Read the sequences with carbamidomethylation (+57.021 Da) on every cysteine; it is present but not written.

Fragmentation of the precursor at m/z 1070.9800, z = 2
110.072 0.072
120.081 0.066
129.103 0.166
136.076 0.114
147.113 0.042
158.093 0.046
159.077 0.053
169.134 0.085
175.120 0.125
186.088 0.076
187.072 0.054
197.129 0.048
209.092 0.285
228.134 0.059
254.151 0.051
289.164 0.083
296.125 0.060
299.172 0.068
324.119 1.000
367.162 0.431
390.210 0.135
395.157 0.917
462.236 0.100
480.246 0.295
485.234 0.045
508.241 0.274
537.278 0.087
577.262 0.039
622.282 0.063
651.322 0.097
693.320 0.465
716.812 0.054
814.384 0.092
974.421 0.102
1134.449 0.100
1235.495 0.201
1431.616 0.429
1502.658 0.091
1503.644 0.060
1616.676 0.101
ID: QPDAINAPVTCCYNFTNR (prob. 99%)
PTMs: only the fixed ones; Calculated mass: 2139.9466 Da; Precursor mass error: -0.5 ppm; Explained intensity: 77%; Bond coverage: 11 of 17; Source protein: C-C motif chemokine 2 (CCL2, P13500); Protein positions: 24-41; Measured neutral mass: 2139.945 Da; Residues whose order the peaks leave open: Q1-N6, P8-V9
What each peak is:
immonium F	120.08
immonium Y	136.08
y1-NH3	158.09
internal DA-CO	159.08
internal PV-CO	169.13
y1	175.12
internal NA	186.09
internal DA	187.07
internal PV	197.13
b2-NH3	209.09
internal IN	228.13
y2	289.16
internal AIN	299.17
b3-NH3	324.12
y3	390.21
b4-NH3	395.16
b5-NH3	508.24
y4	537.28
b6-NH3	622.28
y5	651.32
b7-NH3	693.32
y6	814.38
y7	974.42
y8	1134.45
y9	1235.50
y11	1431.62
y12	1502.66

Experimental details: Derived from Homo sapiens. The sample: material: peripheral blood mononuclear cells; treatment: inflammatory stimulation; extract: nuclear proteins; method: Q Exactive LC-MS/MS. Precursors were fragmented using HCD.